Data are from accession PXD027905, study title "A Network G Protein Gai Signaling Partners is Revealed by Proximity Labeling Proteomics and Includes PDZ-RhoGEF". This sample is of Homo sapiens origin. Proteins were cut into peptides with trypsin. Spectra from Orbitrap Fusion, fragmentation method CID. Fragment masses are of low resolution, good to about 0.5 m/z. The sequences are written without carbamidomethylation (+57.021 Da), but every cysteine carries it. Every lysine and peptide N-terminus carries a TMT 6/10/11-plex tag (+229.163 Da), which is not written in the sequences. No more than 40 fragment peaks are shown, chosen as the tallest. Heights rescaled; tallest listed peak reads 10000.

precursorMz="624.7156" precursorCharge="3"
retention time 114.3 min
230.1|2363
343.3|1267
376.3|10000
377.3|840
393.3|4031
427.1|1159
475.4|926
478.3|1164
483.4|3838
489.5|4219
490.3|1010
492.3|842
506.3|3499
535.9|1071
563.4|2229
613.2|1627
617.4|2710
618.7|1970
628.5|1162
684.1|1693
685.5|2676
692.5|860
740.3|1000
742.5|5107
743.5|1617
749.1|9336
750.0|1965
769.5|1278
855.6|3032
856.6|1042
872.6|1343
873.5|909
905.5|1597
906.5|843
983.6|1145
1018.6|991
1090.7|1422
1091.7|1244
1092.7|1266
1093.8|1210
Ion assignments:
ion	m/z
y1	376.3
y2	489.5
y3	617.4
b1	343.3
b5	769.5
b7	983.6
b7++	492.3
b8++	535.9
b10++	628.5
b12++	749.1
b7-H2O++	483.4
b11++ or y11-H2O++	692.5
parent-H2O+++	618.7
y1 isotope	377.3
y2 isotope	490.3
Top candidate: LQAQVTLSNAQLK 99%
PTMs: only the fixed ones
Error: +0.2 ppm
Matched intensity: 47%
Bonds covered: 7 of 12
Protein match: TNFAIP3-interacting protein 1 (TNIP1, Q15025)
Taxon: Homo sapiens